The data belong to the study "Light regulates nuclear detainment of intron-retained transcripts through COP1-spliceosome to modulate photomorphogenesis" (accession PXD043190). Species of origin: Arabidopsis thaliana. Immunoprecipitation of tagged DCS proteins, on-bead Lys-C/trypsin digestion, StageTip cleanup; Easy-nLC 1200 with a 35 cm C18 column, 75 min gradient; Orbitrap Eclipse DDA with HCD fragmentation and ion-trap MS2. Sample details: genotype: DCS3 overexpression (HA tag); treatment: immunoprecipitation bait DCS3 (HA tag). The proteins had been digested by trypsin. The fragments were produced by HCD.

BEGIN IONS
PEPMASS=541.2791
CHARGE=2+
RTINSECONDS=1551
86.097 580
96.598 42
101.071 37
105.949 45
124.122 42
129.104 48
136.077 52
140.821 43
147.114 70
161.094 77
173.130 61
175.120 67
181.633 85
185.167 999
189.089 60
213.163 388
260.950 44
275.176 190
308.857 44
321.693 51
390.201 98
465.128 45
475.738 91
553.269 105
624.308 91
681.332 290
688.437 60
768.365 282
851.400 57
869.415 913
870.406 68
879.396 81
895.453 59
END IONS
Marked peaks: 147.114 y1 | 275.176 y3 | 390.201 y4 | 553.269 y5 | 624.308 y6 | 681.332 y7 | 768.365 y8 | 869.415 y9 | 213.163 b2 | 129.104 y1-18 | 851.400 y9-18 | 475.738 y10-18^2 | 185.167 a2 | 161.094 internal TS-28 | 189.089 internal TS | 86.097 Imm-L/I | 136.077 Imm-Y
Likeliest peptide: LVTSGAYDGAK - 0.99
PTMs: none
Theoretical neutral mass: 1080.5451 Da
Cleavages seen: 8 of 10
Order not fixed by the main ion series: L1-V2, G9-A10